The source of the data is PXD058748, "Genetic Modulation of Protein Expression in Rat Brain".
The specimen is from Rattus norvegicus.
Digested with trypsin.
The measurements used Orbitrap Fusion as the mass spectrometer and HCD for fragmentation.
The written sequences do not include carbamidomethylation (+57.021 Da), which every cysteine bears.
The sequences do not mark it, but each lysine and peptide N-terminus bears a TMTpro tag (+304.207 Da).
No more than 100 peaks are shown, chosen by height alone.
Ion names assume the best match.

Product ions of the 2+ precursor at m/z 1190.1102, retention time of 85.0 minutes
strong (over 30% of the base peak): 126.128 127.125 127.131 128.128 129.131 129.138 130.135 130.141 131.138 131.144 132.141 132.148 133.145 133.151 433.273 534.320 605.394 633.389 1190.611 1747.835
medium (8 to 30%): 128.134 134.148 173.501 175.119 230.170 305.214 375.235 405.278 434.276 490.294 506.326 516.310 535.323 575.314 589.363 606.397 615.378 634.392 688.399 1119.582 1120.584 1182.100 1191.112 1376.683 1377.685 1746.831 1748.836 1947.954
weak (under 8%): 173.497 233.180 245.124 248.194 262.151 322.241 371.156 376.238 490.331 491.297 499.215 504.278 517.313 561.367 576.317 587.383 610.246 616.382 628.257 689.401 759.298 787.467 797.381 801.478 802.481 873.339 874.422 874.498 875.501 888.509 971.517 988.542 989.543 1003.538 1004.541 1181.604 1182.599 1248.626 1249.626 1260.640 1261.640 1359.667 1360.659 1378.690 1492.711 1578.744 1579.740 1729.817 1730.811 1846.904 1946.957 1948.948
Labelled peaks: 175.119 y1; 262.151 y2; 375.235 y3; 504.278 y4; 575.314 y5; 688.399 y6; 787.467 y7; 874.498 y8; 988.542 y9; 1119.582 y10; 1248.626 y11; 1376.683 y12; 1578.744 y14; 1746.831 y16; 1946.957 y18; 433.273 b1; 534.320 b2; 633.389 b3; 801.478 b5; 888.509 b6; 1003.538 b7; 1260.640 b9; 245.124 y2-NH3; 971.517 y9-NH3; 1359.667 y12-NH3; 1729.817 y16-NH3; 516.310 b2-H2O; 615.378 b3-H2O; 405.278 a1; 506.326 a2; 605.394 a3; 1181.604 p-NH3^2+; 371.156 int PASD; 499.215 int PASDQ; 628.257 int PASDQE; 305.214 intact tag; 126.128 tag reporter; 127.125 tag reporter; 127.131 tag reporter; 128.128 tag reporter; 128.134 tag reporter; 129.131 tag reporter; 129.138 tag reporter; 130.135 tag reporter; 130.141 tag reporter; 131.138 tag reporter; 131.144 tag reporter; 132.141 tag reporter; 132.148 tag reporter; 133.145 tag reporter; 133.151 tag reporter; 134.148 tag reporter; 376.238 y3 iso1; 434.276 b1 iso1; 517.313 b2-H2O iso1; 535.323 b2 iso1; 576.317 y5 iso1; 606.397 a3 iso1; 616.382 b3-H2O iso1; 634.392 b3 iso1; 689.401 y6 iso1; 802.481 b5 iso1; 875.501 y8 iso1; 989.543 y9 iso1; 1004.541 b7 iso1; 1120.584 y10 iso1; 1182.100 p-NH3^2+ iso1; 1182.599 p-NH3^2+ iso2; 1249.626 y11 iso1; 1261.640 b9 iso1; 1360.659 y12-NH3 iso1; 1377.685 y12 iso1; 1378.690 y12 iso2; 1579.740 y14 iso1; 1730.811 y16-NH3 iso1
ID: QTVPASDQEMNSVLAELSR
Confidence: secure, 99%
Close rivals: -
Modifications: only the fixed ones; Formula: C93[13C]7H168N26[15N]2O36S; Calculated mass: 2378.2072 Da; Explained intensity: 81%; Bonds covered: 17 of 18; Protein match: Plexin-B1 (Plxnb1, D3ZDX5); Protein's organism: Rattus norvegicus; Observed mass: 2378.206 Da; Residues the ladder does not order: P4-A5